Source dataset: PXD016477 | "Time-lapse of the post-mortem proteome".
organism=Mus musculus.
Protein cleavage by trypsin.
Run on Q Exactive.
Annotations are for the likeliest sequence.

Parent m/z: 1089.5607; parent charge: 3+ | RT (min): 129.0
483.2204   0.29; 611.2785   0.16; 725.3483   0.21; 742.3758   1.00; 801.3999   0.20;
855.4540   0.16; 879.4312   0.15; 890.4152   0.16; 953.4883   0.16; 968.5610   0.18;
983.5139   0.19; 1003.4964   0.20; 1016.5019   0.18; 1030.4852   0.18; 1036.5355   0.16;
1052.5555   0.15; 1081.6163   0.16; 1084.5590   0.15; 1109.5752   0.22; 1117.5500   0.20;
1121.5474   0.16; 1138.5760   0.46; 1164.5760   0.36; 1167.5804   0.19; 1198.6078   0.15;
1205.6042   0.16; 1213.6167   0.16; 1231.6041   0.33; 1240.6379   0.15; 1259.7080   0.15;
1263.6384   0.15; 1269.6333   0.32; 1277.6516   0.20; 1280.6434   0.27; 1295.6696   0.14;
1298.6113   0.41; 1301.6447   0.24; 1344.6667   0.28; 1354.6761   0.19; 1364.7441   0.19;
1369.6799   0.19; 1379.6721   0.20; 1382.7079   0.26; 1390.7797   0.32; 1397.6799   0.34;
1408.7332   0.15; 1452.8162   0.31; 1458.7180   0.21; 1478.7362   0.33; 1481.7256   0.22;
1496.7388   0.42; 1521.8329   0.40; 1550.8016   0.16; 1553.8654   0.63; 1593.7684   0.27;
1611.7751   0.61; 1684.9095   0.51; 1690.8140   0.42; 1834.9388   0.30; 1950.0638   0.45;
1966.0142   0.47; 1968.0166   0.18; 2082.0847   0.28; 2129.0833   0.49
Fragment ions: 742.3758 is y7+, 855.4540 is y8+ +I, 1138.5760 is y11+ +PAD, 1301.6447 is y12+ +Y, 1298.6113 is b12+, 1397.6799 is b13+ +V, 1496.7388 is b14+ +V, 1611.7751 is b15+ +D, 1966.0142 is b18+ +KLL, 983.5139 is b18++, 2129.0833 is b19+ +Y, 725.3483 is y7-NH3+, 1121.5474 is y11-NH3+, 1379.6721 is b13-H2O+, 1478.7362 is b14-H2O+, 1593.7684 is b15-H2O+, 1834.9388 is b17-H2O+, 1369.6799 is a13+, 483.2204 is int PVGND, 611.2785 is int PVGNDQ
Hits:
  ESDIMTTNGVIHVVDKLLYPADIPVGNDQL, 90%
Modified residues: none
Precursor error: +1.9 ppm
Explained intensity: 40%
Species: Mus musculus
Precursor neutral mass: 3265.660 Da